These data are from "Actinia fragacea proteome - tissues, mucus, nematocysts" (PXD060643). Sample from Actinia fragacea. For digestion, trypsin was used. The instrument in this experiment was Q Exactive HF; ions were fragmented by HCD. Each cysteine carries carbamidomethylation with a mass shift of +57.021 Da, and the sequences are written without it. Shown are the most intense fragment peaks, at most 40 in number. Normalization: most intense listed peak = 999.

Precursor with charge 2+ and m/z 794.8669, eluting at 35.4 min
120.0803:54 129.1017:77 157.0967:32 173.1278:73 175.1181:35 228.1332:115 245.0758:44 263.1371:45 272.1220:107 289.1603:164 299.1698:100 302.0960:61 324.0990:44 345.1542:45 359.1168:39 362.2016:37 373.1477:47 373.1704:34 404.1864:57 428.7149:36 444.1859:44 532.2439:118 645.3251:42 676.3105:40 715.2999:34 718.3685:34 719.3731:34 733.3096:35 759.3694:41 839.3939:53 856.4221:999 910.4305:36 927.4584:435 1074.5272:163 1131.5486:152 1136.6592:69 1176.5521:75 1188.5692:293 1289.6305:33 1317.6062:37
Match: VGDEGGFAPNIQDNR
Certainty: 0.99
Elemental formula: C66H101N21O25
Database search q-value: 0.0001
Protein: Enolase (LOC116297526, A0A6P8I1G4)
Position in protein: 253-267
Precursor neutral mass: 1587.719 Da
Labelled peaks: 175.1181 [y1 +R] | 289.1603 [y2 +N] | 404.1864 [y3 +D] | 532.2439 [y4 +Q] | 645.3251 [y5 +I] | 759.3694 [y6 +N] | 856.4221 [y7 +P] | 428.7149 [y7^2] | 927.4584 [y8 +A] | 1074.5272 [y9 +F] | 1131.5486 [y10 +G] | 1188.5692 [y11 +G] | 1317.6062 [y12 +E] | 157.0967 [b2 +VG] | 272.1220 [b3 +D] | 733.3096 [b8] | 839.3939 [y7-17] | 910.4305 [y8-17] | 715.2999 [b8-18] | 129.1017 [a2] | 228.1332 [internal-NI] | 245.0758 [internal-DE] | 302.0960 [internal-GDE] | 359.1168 [internal-GDEG] | 120.0803 [F immonium]